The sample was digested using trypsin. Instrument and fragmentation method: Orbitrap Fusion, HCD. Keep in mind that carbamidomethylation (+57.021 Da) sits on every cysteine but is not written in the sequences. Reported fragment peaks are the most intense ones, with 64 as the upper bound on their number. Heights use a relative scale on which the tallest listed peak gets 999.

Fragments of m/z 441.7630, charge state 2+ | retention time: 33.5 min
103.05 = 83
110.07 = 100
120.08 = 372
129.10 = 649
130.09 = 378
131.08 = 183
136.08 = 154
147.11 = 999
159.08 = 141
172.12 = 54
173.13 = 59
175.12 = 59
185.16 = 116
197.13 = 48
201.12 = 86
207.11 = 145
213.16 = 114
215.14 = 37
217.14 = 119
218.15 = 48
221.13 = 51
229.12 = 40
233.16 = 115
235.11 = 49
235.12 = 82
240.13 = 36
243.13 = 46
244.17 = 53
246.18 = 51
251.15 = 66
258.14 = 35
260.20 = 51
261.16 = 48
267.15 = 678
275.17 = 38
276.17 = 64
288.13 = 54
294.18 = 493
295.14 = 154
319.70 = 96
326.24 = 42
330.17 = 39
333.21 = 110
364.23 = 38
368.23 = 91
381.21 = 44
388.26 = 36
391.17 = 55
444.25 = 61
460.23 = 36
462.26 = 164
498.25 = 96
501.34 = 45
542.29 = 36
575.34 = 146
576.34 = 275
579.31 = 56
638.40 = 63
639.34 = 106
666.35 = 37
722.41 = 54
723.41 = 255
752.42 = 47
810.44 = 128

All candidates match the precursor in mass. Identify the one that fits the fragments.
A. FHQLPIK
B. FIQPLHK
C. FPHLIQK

Candidate C: FPHLIQK.

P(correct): 0.99
Interpreted peaks:
110.07  imm(H)
120.08  imm(F)
129.10  y_1-H2O
130.09  y_1-NH3
147.11  y_1
258.14  y_2-NH3
275.17  y_2
319.70  y_5++
364.23  internal HLI
368.23  y_6++
388.26  y_3
501.34  y_4
638.40  y_5